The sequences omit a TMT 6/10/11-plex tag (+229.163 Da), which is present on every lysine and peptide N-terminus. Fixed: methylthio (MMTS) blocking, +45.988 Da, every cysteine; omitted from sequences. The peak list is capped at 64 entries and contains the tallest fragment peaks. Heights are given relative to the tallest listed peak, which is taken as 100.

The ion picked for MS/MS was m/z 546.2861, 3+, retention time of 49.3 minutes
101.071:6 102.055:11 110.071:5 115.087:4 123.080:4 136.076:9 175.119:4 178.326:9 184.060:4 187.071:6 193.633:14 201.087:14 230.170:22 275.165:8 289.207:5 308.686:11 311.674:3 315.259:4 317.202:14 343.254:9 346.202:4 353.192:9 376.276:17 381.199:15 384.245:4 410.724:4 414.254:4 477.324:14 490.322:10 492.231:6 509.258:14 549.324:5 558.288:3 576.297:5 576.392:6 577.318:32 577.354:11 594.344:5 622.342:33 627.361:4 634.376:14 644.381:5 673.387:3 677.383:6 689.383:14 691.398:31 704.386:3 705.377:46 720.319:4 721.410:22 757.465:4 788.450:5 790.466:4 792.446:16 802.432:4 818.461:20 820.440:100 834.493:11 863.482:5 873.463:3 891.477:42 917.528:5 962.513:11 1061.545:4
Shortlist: {"SPYQLVLQHS[Phospho]R": "99%"}
Modifications: phosphorylation on S10; Chemical formula: C67[13C]4H115N19[15N]O22P; Monoisotopic mass: 1635.8337 Da; Explained intensity: 38%; Source protein: Transforming growth factor-beta-induced protein ig-h3 (Tgfbi, P82198); Residues: 28-38; Observed mass: 1635.836 Da; Order not shown by the fragments: L7-S10
Identified fragments: 705.377 -> b4; 622.342 -> y5-H3PO4; 577.318 -> b3; 721.410 -> y6-H3PO4; 230.170 -> whole tag; 818.461 -> b5; 381.199 -> y3-H3PO4; 317.202 -> b1; 509.258 -> y4-H3PO4; 834.493 -> y7-H3PO4; 136.076 -> immonium Y; 101.071 -> immonium Q; 677.383 -> a4; 110.071 -> immonium H; 549.324 -> a3; 289.207 -> a1; 917.528 -> b6; 175.119 -> y1; 790.466 -> a5; 720.319 -> y5; 414.254 -> b2; 311.674 -> y5-H3PO4++

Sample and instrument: The sample is from Mus musculus. Recorded for this sample: strain: C57BL/6J; material: quadriceps muscle; extract: TiO2 phosphopeptide enrichment (acetyl-lysine flow-through); sex: male; mixed groups: young, aged, aged + Corylin, pooled reference. Digested with trypsin. MS instrument: Orbitrap Fusion Lumos.